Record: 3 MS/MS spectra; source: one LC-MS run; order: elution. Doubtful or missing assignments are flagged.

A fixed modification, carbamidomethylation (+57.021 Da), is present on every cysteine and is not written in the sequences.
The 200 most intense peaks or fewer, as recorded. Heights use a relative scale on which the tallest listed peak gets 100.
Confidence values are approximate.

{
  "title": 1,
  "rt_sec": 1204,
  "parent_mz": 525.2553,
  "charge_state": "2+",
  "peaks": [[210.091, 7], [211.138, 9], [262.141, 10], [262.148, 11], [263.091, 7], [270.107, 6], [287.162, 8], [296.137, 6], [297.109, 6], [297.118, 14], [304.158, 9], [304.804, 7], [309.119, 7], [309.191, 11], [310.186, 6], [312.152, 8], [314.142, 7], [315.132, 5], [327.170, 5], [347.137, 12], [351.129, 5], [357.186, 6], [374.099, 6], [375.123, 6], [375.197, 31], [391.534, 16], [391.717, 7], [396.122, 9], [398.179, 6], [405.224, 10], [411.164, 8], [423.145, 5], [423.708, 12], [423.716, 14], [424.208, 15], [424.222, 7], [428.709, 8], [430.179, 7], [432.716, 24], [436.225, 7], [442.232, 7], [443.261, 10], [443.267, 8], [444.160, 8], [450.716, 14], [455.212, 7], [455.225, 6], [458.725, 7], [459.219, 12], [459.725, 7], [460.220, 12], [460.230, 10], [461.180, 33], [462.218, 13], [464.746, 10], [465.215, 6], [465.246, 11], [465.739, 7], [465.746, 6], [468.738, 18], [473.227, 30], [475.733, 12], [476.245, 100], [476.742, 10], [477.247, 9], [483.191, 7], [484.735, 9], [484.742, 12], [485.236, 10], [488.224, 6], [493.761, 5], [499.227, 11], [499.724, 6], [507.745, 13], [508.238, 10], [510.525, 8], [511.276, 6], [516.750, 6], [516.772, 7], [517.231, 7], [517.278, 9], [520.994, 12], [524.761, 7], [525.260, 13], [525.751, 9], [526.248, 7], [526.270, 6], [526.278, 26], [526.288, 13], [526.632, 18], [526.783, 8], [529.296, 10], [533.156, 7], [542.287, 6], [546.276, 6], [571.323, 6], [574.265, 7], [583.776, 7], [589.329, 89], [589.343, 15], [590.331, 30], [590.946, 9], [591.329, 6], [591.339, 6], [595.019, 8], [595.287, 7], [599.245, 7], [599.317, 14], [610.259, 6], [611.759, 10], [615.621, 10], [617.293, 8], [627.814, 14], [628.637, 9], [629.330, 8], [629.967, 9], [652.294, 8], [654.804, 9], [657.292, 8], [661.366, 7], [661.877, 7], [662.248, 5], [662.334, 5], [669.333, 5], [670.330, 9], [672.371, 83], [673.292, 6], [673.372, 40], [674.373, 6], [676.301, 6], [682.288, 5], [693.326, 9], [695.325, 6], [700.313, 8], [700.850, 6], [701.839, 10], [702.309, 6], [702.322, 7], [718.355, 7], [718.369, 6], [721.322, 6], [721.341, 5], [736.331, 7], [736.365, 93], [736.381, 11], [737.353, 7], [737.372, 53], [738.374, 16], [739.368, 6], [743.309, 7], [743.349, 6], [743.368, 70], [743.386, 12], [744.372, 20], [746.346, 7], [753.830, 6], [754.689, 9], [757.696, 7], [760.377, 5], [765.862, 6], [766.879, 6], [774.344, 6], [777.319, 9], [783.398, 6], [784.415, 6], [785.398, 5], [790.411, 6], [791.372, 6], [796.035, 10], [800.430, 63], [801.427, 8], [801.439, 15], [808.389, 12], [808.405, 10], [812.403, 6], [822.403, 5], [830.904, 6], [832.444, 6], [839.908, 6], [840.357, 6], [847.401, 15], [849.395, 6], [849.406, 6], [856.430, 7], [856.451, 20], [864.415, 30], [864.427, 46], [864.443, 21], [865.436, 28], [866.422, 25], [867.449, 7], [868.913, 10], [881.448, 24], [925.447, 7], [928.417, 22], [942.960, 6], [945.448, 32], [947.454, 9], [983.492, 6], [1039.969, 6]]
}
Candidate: none found
Neutral mass: 1048.496 Da

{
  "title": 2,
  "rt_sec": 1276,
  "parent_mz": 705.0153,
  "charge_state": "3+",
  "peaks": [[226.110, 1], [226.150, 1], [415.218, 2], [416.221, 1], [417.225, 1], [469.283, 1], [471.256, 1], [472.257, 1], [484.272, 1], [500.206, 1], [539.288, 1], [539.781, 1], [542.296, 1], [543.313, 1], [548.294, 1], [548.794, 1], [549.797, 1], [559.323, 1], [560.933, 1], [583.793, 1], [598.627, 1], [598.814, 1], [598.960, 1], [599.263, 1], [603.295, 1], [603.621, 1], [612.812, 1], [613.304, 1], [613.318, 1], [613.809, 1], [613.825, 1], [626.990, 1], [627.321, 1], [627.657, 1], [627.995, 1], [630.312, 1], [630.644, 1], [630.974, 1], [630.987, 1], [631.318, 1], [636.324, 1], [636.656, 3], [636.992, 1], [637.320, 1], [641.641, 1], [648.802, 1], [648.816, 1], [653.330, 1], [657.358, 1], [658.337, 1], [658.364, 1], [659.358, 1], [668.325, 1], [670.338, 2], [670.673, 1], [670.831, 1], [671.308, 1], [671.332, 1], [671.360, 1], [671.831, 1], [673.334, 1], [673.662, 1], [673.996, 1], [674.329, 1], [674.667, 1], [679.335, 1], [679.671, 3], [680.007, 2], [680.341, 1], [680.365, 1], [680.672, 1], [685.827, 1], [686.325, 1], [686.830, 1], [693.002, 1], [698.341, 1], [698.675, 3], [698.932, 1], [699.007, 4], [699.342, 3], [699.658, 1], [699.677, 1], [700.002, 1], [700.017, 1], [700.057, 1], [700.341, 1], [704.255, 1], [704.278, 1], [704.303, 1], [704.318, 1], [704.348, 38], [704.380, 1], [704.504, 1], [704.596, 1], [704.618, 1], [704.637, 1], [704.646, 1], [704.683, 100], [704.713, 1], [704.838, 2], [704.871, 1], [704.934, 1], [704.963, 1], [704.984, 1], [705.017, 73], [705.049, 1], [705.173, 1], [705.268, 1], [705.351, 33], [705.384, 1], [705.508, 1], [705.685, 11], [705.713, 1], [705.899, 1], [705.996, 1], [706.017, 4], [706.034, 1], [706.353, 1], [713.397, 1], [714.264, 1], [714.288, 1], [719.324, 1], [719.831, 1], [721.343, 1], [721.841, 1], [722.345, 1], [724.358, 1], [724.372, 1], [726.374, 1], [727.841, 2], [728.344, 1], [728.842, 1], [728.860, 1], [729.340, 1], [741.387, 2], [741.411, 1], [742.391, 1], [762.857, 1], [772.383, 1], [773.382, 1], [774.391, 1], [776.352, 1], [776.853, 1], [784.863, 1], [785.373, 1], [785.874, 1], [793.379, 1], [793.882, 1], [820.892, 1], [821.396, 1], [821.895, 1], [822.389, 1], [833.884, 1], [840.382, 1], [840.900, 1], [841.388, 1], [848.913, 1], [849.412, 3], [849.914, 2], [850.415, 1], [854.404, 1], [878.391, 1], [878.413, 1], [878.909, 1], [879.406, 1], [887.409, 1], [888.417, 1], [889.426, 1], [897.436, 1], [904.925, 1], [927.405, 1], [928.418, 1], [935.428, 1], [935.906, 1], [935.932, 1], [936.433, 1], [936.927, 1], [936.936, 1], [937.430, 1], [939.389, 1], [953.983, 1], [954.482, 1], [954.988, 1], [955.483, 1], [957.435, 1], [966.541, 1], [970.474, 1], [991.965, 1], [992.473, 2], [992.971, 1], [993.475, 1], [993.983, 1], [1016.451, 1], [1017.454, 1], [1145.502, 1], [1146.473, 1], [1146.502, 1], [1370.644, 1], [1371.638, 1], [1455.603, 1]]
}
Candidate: no confident match
Neutral mass: 2112.024 Da

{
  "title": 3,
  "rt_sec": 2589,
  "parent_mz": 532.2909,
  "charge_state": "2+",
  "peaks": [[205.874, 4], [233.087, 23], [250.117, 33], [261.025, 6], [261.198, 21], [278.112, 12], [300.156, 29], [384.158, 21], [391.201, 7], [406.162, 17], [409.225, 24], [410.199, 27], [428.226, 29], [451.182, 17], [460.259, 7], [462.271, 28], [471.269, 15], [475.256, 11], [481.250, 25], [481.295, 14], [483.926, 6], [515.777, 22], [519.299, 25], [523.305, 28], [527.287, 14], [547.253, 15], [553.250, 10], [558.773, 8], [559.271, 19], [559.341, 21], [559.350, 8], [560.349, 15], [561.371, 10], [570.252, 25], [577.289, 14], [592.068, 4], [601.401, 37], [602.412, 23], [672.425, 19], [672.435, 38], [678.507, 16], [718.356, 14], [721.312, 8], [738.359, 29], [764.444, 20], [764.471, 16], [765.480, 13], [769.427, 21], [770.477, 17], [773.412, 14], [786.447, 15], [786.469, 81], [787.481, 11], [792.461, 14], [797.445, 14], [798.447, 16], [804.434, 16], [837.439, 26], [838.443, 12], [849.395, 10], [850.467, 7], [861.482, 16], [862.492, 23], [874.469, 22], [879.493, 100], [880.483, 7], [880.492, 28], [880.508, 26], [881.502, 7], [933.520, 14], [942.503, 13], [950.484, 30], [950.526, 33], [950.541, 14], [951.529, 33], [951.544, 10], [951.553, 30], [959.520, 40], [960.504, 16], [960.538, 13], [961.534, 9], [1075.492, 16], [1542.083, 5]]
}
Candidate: unknown
Neutral mass: 1062.567 Da

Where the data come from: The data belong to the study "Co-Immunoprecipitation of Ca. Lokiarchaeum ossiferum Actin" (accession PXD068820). Organism: Candidatus Lokiarchaeum ossiferum. Recorded for this sample: material: formaldehyde-crosslinked cell lysate; treatment: anti-Lokiactin antibody pull-down; extract: immunoprecipitation, on-bead digest. Cleavage enzyme: trypsin. MS/MS acquired on timsTOF HT.